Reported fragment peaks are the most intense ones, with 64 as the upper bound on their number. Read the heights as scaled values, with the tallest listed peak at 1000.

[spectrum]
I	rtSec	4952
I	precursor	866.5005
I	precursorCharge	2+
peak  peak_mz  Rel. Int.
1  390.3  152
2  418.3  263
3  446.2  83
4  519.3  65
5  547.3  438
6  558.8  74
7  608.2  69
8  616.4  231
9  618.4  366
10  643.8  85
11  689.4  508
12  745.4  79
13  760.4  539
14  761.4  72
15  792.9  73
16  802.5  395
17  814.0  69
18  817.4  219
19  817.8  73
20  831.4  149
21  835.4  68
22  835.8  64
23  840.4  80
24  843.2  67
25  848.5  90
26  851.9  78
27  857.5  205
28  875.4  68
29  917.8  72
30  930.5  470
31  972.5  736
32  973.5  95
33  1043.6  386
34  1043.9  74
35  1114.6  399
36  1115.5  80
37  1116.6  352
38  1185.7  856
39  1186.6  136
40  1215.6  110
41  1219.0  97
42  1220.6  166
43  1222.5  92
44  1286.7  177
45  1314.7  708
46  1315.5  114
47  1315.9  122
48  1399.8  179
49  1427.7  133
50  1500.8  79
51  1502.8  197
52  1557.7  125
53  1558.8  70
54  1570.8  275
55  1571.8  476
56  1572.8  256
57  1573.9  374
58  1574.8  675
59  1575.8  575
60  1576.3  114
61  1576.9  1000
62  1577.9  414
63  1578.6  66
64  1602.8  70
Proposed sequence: [TMTpro]-LEAAAGLGEVALASR (0.99)
PTMs: a TMTpro tag on the N-terminus; Formula: C69[13C]7H131N19[15N]2O24; Calculated mass: 1730.9851 Da; Mass error: +0.8 ppm; Share of listed intensity explained: 57%; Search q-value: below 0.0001; Observed mass: 1730.986 Da; Residues the ladder does not order: A13-S14
Marked peaks: a1 (390.3); b1 (418.3); y4 (446.2); a2 (519.3); b2 (547.3); y6 (616.4); b3 (618.4); b4 (689.4); y7 (745.4); b5 (760.4); b5 iso1 (761.4); y8 (802.5); b6 (817.4); precursor-H2O++ (857.5); b7 (930.5); y10 (972.5); y10 iso1 (973.5); y11 (1043.6); y12 (1114.6); y12 iso1 (1115.5); b9 (1116.6); y13 (1185.7); y13 iso1 (1186.6); b10 (1215.6); b11 (1286.7); y14 (1314.7); y14 iso1 (1315.5); b12 (1399.8); b14 (1557.7); b14 iso1 (1558.8)

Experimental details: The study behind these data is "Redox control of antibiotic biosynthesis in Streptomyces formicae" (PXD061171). This sample is of Streptomyces formicae origin. Sample conditions: material: whole-cell biomass; medium: SFM agar; time: 5 days growth. Enzymatic digestion was performed using trypsin. Peptides were fragmented with CID and the spectra were recorded on Orbitrap Eclipse. Fragments were measured at unit resolution, so match them within 0.5 m/z.